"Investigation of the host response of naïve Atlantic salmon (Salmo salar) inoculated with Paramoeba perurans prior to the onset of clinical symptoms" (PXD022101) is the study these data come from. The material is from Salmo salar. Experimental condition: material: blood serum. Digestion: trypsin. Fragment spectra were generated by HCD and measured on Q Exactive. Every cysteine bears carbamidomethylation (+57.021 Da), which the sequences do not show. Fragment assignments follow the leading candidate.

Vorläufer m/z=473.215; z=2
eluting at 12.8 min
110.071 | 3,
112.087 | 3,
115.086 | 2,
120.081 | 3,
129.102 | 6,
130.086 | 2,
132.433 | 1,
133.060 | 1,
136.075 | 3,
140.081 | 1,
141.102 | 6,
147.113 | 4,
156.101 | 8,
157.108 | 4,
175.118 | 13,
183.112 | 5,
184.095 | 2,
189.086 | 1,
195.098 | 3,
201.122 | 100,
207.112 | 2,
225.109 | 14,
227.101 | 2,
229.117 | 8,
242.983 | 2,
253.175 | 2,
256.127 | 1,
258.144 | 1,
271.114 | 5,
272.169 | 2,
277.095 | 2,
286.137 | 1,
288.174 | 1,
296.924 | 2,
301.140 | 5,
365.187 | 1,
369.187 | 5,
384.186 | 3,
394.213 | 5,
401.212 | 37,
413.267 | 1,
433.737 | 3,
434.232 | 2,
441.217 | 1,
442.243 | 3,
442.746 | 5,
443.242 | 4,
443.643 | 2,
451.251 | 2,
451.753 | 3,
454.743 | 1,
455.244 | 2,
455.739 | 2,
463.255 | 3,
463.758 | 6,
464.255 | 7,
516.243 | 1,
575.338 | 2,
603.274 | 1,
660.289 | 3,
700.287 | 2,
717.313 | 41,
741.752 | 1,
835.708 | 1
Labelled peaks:
175.118 y1
401.212 y3
516.243 y4
603.274 y5
660.289 y6
717.313 y7
229.117 b2
286.137 b3
157.108 y1-H2O
384.186 y3-NH3
700.287 y7-NH3
201.122 a2
258.144 a3
227.101 internal PE
112.087 R-NH3 immonium
Peptide call: DIGGSDPER [99%]
PTMs: none; Matched intensity: 59%; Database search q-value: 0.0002; Measured neutral mass: 944.415 Da